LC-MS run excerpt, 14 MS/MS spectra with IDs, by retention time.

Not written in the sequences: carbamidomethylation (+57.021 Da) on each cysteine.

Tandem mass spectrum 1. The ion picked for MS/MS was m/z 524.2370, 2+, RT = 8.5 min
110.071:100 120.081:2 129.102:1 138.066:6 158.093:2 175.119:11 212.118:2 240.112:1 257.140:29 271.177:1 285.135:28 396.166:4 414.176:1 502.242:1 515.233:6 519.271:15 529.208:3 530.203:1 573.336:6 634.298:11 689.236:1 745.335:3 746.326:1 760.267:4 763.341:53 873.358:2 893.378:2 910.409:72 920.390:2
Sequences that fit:
  HFEDCALR - confident, 99%
Modified residues: only the fixed ones
Assignments: 110.071 is Imm-H | 120.081 is Imm-F | 158.093 is y1-NH3 | 175.119 is y1 | 257.140 is a2 | 271.177 is y2-NH3 | 285.135 is b2 | 396.166 is b3-H2O | 414.176 is b3 | 502.242 is y4-NH3 | 515.233 is p-H2O++ | 519.271 is y4 | 529.208 is b4 | 634.298 is y5 | 689.236 is b5 | 745.335 is y6-H2O | 760.267 is b6 | 763.341 is y6 | 873.358 is b7 | 893.378 is y7-NH3 | 910.409 is y7

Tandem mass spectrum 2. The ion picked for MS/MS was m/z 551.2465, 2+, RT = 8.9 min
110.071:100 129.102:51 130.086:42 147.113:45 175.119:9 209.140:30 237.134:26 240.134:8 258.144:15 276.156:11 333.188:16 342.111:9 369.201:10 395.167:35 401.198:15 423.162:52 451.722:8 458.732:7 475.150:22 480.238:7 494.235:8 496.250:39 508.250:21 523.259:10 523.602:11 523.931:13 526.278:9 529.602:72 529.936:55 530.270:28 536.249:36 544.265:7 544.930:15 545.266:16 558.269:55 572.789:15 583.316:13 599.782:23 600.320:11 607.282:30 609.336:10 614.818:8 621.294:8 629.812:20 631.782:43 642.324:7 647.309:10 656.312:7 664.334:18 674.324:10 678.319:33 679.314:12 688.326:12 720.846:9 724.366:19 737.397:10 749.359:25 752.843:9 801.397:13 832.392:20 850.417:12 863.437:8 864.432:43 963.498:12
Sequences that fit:
  ETM(ox)DIYGTR - fairly confident, 90%
Modified residues: oxidation on M3
Assignments: 175.119 is y1 | 333.188 is y3 | 475.150 is b4-H2O | 496.250 is y4 | 609.336 is y5 | 724.366 is y6

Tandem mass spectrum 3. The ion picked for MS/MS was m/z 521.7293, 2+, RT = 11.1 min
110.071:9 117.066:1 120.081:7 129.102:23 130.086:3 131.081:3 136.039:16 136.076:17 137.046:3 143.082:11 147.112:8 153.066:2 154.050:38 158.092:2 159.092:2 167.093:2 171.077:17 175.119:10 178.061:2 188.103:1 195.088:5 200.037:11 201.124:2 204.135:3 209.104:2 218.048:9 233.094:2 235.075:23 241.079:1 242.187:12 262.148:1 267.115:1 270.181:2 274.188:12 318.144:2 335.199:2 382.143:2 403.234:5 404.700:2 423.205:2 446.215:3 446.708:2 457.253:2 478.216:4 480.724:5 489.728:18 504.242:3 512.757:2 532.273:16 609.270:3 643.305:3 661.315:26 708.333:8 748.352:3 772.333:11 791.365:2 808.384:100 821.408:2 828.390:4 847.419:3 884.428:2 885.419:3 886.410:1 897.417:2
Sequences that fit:
  SM(ox)FEEEVR - confident, 99%
Modified residues: oxidation on M2
Assignments: 120.081 is Imm-F | 158.092 is y1-NH3 | 171.077 is b2-CH4SO | 175.119 is y1 | 235.075 is b2 | 274.188 is y2 | 318.144 is b3-CH4SO | 382.143 is b3 | 403.234 is y3 | 404.700 is y6++ | 446.215 is y7-CH4SO++ | 478.216 is y7++ | 489.728 is p-CH4SO++ | 532.273 is y4 | 643.305 is y5-H2O | 661.315 is y5 | 791.365 is y6-NH3 | 808.384 is y6

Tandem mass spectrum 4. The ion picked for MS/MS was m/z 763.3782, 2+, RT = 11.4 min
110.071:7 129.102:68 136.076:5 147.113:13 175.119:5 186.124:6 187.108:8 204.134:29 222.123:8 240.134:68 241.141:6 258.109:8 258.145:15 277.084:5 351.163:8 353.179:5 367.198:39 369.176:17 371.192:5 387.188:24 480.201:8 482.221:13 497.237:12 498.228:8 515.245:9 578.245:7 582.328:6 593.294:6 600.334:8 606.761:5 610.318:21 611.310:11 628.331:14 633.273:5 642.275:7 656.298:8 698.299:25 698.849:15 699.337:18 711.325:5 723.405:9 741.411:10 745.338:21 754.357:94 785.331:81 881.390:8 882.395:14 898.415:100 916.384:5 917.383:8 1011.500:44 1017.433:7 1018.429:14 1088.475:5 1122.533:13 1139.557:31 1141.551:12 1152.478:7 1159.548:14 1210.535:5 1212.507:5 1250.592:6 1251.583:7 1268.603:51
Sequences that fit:
  EKEQILSSEDYGK - fairly confident, 90%
Modified residues: none
Assignments: 129.102 is y1-H2O | 136.076 is Imm-Y | 147.113 is y1 | 186.124 is y2-H2O | 187.108 is y2-NH3 | 204.134 is y2 | 240.134 is b2-H2O | 258.109 is internal-EQ | 258.145 is b2 | 353.179 is internal-EQI-H2O | 367.198 is y3 | 369.176 is b3-H2O | 371.192 is internal-EQI | 387.188 is b3 | 482.221 is y4 | 497.237 is b4-H2O | 515.245 is b4 | 600.334 is a5 | 610.318 is b5-H2O | 628.331 is b5 | 698.299 is y6 | 698.849 is y12++ | 723.405 is b6-H2O | 741.411 is b6 | 785.331 is y7 | 881.390 is y8-NH3 | 898.415 is y8 | 1011.500 is y9 | 1122.533 is y10-NH3 | 1139.557 is y10 | 1159.548 is b10 | 1250.592 is y11-H2O | 1251.583 is y11-NH3 | 1268.603 is y11

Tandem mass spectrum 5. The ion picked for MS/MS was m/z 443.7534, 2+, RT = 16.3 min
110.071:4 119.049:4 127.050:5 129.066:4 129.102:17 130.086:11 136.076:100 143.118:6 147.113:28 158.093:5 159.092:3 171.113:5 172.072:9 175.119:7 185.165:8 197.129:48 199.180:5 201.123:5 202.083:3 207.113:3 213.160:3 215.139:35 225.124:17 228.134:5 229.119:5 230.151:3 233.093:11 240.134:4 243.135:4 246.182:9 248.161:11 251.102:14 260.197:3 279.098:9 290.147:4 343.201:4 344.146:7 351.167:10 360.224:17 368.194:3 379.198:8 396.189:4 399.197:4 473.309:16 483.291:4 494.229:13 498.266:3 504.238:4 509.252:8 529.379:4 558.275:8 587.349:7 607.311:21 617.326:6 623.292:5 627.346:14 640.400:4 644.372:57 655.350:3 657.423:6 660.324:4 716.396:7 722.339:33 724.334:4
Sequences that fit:
  ELGNINVK - confident, 99%
Modified residues: none
Assignments: 129.102 is y1-H2O | 130.086 is y1-NH3 | 147.113 is y1 | 215.139 is a2 | 225.124 is b2-H2O | 243.135 is b2 | 246.182 is y2 | 343.201 is y3-NH3 | 360.224 is y3 | 396.189 is b4-H2O | 399.197 is internal-GNIN | 473.309 is y4 | 587.349 is y5 | 627.346 is y6-NH3 | 644.372 is y6

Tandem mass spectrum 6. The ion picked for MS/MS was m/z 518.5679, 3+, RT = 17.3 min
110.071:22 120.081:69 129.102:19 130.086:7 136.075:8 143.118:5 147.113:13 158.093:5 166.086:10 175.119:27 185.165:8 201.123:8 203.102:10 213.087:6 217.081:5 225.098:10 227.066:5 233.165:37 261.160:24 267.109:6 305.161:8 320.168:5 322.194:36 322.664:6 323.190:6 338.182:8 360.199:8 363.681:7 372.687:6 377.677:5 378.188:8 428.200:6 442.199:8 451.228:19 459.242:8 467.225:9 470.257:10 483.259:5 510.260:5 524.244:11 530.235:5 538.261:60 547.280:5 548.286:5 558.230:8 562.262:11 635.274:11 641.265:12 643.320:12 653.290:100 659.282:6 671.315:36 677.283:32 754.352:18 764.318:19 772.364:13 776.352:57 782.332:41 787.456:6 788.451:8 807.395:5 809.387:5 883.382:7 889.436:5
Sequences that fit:
  LSHEGFTEDSEFR - confident, 99%
Modified residues: none
Assignments: 110.071 is Imm-H | 120.081 is Imm-F | 158.093 is y1-NH3 | 175.119 is y1 | 201.123 is b2 | 217.081 is internal-SE | 225.098 is internal-SH | 267.109 is internal-HE | 305.161 is y2-NH3 | 320.168 is b3-H2O | 338.182 is b3 | 377.677 is b7-H2O++ | 442.199 is y7++ | 451.228 is y3 | 467.225 is b4 | 524.244 is b5 | 538.261 is y4 | 635.274 is y5-H2O | 643.320 is a6 | 653.290 is y5 | 671.315 is b6 | 677.283 is y11++ | 754.352 is b7-H2O | 764.318 is y6-H2O | 772.364 is b7 | 782.332 is y6 | 883.382 is y7

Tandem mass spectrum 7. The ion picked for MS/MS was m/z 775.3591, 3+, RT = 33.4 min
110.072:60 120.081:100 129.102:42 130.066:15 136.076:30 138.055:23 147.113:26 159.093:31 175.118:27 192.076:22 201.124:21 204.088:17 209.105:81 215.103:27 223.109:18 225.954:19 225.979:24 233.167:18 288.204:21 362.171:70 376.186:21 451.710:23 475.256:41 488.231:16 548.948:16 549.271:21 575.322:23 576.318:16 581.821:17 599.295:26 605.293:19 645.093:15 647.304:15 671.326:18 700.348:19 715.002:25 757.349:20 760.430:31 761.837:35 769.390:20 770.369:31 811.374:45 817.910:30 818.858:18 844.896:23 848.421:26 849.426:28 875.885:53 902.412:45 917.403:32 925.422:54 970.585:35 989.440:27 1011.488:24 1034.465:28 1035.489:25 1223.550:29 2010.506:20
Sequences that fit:
  VDFLVNNGGGQFSSPAEHM(ox)SSK - fairly confident, 90%
Modified residues: oxidation on M19
Assignments: 110.072 is Imm-H | 120.081 is Imm-F | 129.102 is y1-H2O | 147.113 is y1 | 215.103 is b2 | 362.171 is b3 | 376.186 is internal-DFL | 451.710 is y8++ | 475.256 is b4 | 761.837 is y15++ | 818.858 is y16++ | 875.885 is y17++ | 902.412 is y8 | 925.422 is y18++ | 989.440 is y9 | 1223.550 is y11

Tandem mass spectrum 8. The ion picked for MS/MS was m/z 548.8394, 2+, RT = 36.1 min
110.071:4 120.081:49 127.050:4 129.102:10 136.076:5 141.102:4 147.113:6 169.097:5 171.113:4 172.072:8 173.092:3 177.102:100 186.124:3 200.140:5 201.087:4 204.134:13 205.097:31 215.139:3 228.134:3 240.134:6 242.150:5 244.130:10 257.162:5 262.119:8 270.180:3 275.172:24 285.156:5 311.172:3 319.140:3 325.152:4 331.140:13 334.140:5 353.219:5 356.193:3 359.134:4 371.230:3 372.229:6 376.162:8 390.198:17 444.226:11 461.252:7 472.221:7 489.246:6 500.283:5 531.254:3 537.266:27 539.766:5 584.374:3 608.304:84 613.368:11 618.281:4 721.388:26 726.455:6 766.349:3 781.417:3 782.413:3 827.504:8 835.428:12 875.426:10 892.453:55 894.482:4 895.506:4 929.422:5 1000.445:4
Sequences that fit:
  LKELIGAPAGK - fairly confident, 90%
Modified residues: none
Assignments: 129.102 is y1-H2O | 147.113 is y1 | 186.124 is y2-H2O | 204.134 is y2 | 257.162 is y3-H2O | 275.172 is y3 | 353.219 is b3-H2O | 371.230 is b3 | 372.229 is y4 | 500.283 is y6 | 613.368 is y7 | 726.455 is y8
Likely interfering peptide: GFGNIAFDAGK, 2+, precursor 548.77. Ions: 205.097 is b2 | 262.119 is b3 | 376.162 is b4 | 390.198 is y4 | 489.246 is b5 | 537.266 is y5 | 608.304 is y6 | 721.388 is y7 | 835.428 is y8 | 892.453 is y9

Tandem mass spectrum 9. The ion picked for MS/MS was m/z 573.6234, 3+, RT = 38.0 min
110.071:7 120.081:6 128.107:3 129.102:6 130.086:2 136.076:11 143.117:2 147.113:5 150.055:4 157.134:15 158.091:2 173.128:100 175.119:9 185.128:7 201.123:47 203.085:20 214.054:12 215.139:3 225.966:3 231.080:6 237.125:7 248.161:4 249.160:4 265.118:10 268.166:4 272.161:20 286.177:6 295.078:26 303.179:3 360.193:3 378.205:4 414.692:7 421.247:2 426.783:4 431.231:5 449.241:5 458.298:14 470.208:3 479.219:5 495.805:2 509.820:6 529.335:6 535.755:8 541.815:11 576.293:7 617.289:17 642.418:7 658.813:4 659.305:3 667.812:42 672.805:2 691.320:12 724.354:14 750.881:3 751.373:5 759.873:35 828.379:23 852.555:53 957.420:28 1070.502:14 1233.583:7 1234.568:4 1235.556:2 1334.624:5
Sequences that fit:
  SLAITYIEHDCLQR - confident, 99%
Modified residues: only the fixed ones
Assignments: 110.071 is Imm-H | 136.076 is Imm-Y | 157.134 is internal-LA-CO | 158.091 is y1-NH3 | 173.128 is a2 | 175.119 is y1 | 185.128 is internal-LA | 201.123 is b2 | 215.139 is internal-IT | 237.125 is internal-TY-CO | 265.118 is internal-TY | 268.166 is internal-AIT-H2O | 272.161 is b3 | 286.177 is internal-AIT | 303.179 is y2 | 360.193 is internal-ITY-H2O | 378.205 is internal-ITY | 414.692 is y6++ | 449.241 is internal-AITY | 470.208 is y7-H2O++ | 479.219 is y7++ | 535.755 is y8++ | 576.293 is y4 | 617.289 is y9++ | 658.813 is y10-H2O++ | 659.305 is y10-NH3++ | 667.812 is y10++ | 691.320 is y5 | 724.354 is y11++ | 759.873 is y12++ | 828.379 is y6 | 957.420 is y7 | 1070.502 is y8 | 1334.624 is y10
Likely interfering peptide: M(ox)M(ox)PLLAPLTK, 2+, precursor 573.82. Ions: 147.113 is y1 | 248.161 is y2 | 295.078 is b2 | 458.298 is y4 | 529.335 is y5 | 642.418 is y6 | 852.555 is y8

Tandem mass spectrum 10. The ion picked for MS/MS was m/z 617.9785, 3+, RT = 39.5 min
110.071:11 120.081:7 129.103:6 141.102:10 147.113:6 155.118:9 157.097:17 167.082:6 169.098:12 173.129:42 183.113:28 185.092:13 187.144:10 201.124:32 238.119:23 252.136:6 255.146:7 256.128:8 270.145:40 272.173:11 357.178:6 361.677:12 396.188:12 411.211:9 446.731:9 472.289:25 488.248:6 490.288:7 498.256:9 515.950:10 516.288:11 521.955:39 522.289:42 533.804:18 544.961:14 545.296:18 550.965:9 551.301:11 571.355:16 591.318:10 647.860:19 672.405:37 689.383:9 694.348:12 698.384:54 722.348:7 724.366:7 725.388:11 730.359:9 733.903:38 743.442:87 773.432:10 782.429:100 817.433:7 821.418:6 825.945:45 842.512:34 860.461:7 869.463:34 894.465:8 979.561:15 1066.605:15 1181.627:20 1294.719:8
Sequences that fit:
  TIRPM(ox)DVESIETSVMK - fairly confident, 90%
Modified residues: oxidation on M5
Assignments: 129.103 is y1-H2O | 147.113 is y1 | 187.144 is a2 | 694.348 is y6 | 730.359 is b6 | 894.465 is y8

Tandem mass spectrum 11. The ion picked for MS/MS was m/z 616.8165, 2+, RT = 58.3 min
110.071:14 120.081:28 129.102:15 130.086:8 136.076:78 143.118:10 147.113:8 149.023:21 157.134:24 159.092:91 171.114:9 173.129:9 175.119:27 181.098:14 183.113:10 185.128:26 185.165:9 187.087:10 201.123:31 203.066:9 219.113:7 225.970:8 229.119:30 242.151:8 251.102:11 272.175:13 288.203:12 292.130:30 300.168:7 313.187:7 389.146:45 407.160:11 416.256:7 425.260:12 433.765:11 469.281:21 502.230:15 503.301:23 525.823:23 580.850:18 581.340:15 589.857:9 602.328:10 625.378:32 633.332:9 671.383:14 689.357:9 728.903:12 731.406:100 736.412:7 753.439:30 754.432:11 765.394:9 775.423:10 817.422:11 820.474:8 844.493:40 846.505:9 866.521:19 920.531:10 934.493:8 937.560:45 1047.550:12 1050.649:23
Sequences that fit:
  SDWLLDSALGR - confident, 99%
Modified residues: none
Assignments: 159.092 is Imm-W | 175.119 is y1 | 203.066 is b2 | 242.151 is internal-ALG | 389.146 is b3 | 416.256 is y4 | 502.230 is b4 | 503.301 is y5 | 731.406 is y7 | 844.493 is y8

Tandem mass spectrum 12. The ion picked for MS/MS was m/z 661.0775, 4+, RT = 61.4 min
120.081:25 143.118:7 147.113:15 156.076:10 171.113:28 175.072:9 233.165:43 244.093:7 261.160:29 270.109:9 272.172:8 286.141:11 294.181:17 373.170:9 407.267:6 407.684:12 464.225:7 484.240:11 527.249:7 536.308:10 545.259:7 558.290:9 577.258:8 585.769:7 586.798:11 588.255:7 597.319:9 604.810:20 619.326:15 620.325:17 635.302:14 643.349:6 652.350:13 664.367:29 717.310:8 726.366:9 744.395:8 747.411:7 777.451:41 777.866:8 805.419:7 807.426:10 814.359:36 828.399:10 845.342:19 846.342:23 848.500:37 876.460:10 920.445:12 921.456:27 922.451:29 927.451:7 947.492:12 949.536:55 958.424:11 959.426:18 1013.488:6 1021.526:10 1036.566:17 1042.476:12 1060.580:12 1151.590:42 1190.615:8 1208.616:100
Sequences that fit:
  LFPGDTILETGEVVQDLPETHGHH - confident, 99%
Modified residues: none
Assignments: 120.081 is Imm-F | 156.076 is y1 | 233.165 is a2 | 261.160 is b2 | 270.109 is internal-PGD | 286.141 is internal-GEV | 407.684 is y7++ | 464.225 is y8++ | 484.240 is internal-PGDTI | 577.258 is y10-NH3++ | 585.769 is y10++ | 588.255 is y5 | 635.302 is y11++ | 717.310 is y6 | 744.395 is b7 | 777.866 is y14++ | 814.359 is y7 | 828.399 is y15++ | 927.451 is y8 | 1042.476 is y9
Likely interfering peptide: GHYTEGAELVDSVMDVVR, 3+, precursor 659.65. Ions: 619.326 is y5 | 805.419 is y7 | 845.342 is b8 | 958.424 is b9

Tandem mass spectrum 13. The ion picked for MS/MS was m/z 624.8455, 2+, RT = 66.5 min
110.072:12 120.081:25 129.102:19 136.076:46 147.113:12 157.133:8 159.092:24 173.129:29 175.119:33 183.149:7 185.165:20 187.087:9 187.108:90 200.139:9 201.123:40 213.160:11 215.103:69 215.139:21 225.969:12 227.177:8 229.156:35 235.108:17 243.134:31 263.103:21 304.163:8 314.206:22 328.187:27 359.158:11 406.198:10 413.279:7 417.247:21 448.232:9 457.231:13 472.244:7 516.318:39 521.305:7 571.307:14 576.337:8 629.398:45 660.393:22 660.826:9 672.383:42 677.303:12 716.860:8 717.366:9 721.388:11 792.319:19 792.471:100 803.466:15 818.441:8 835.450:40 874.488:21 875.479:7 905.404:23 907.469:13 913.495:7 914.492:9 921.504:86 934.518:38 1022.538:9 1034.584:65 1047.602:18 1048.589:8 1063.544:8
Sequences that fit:
  DVLEYLVIER - confident, 99%
Modified residues: none
Assignments: 136.076 is Imm-Y | 175.119 is y1 | 185.165 is internal-VL-CO | 187.108 is a2 | 213.160 is internal-VL | 215.103 is b2 | 215.139 is internal-LE-CO | 243.134 is internal-LE | 304.163 is y2 | 328.187 is b3 | 406.198 is internal-LEY | 417.247 is y3 | 457.231 is b4 | 516.318 is y4 | 629.398 is y5 | 792.471 is y6 | 921.504 is y7 | 1034.584 is y8
Likely interfering peptide: TQEIVLADVIDNDSWR, 3+, precursor 625.31. Ions: 359.158 is b3 | 448.232 is y3 | 472.244 is b4 | 571.307 is b5 | 677.303 is y5

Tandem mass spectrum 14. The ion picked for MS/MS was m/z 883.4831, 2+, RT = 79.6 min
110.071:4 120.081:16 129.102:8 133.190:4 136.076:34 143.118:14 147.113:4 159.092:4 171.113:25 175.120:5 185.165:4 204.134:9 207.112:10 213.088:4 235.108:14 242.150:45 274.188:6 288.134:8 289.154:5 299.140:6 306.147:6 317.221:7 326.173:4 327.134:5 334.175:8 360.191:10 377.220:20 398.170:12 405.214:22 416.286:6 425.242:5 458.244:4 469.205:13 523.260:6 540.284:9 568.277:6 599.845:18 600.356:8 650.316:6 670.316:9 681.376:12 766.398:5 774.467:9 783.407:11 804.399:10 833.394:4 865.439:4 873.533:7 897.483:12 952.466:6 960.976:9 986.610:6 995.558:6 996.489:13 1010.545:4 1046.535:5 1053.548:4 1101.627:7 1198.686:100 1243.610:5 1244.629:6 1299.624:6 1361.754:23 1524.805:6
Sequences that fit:
  AVAYYPDLVNMIVLGK - confident, 99%
Modified residues: none
Assignments: 129.102 is y1-H2O | 136.076 is Imm-Y | 143.118 is a2 | 147.113 is y1 | 171.113 is b2 | 204.134 is y2 | 207.112 is internal-AY-CO | 213.088 is internal-PD | 235.108 is internal-AY | 242.150 is b3 | 299.140 is internal-YY-CO | 317.221 is y3 | 326.173 is internal-PDL | 327.134 is internal-YY | 334.175 is internal-VAY | 377.220 is a4 | 398.170 is internal-AYY | 405.214 is b4 | 416.286 is y4 | 425.242 is internal-PDLV | 458.244 is internal-LVNM | 540.284 is a5 | 568.277 is b5 | 599.845 is y11++ | 681.376 is y12++ | 873.533 is y8 | 986.610 is y9 | 1101.627 is y10 | 1198.686 is y11 | 1361.754 is y12 | 1524.805 is y13

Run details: The specimen is from Scophthalmus maximus. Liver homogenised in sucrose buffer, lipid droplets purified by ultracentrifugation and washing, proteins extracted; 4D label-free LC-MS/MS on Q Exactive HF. Sample details: material: liver lipid droplets; time: 48 hours post-injection; treatment: PBS injection (control). Protein digestion was performed with trypsin. Data were collected with HCD fragmentation on Q Exactive HF.